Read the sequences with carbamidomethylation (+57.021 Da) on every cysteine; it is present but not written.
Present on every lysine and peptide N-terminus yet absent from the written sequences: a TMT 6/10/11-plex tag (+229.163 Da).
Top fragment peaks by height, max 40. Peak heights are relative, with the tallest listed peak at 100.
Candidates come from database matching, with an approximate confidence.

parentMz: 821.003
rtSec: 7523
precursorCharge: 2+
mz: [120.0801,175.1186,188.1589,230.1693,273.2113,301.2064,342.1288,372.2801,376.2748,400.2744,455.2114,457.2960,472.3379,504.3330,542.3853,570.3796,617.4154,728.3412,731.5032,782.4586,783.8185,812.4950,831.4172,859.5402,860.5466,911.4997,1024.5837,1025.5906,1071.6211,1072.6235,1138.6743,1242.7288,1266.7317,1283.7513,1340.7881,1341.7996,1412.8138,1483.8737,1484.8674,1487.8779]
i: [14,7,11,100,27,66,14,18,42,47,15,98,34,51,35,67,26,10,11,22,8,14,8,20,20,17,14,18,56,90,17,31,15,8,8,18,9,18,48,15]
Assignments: 230.1693 cleaved tag, 273.2113 a1, 301.2064 b1, 342.1288 internal-PDE, 372.2801 a2, 376.2748 y1, 400.2744 b2, 455.2114 internal-LPDE, 457.2960 b3, 504.3330 y2, 542.3853 a4, 570.3796 b4, 617.4154 y3, 782.4586 b6, 812.4950 prec-17^2, 859.5402 y5, 860.5466 y5 isotope, 911.4997 b7, 1024.5837 b8, 1025.5906 b8 isotope, 1071.6211 y7, 1340.7881 y10
Candidate: AVGLPDELIQK (0.99)
Chemical formula: C69[13C]8H131N15[15N]2O21 | Calculated monoisotopic mass: 1639.9915 Da | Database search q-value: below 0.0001 | Protein's organism: Felis catus | Order not shown by the fragments: P5-D6

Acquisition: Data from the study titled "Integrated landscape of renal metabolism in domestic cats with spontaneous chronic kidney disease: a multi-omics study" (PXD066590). Species sampled: Felis catus. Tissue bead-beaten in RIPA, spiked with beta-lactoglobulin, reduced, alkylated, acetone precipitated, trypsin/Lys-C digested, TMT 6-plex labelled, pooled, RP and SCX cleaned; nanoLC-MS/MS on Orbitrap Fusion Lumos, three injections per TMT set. Sample conditions: material: kidney cortex. Digested with trypsin. Spectrometer: Orbitrap Fusion Lumos.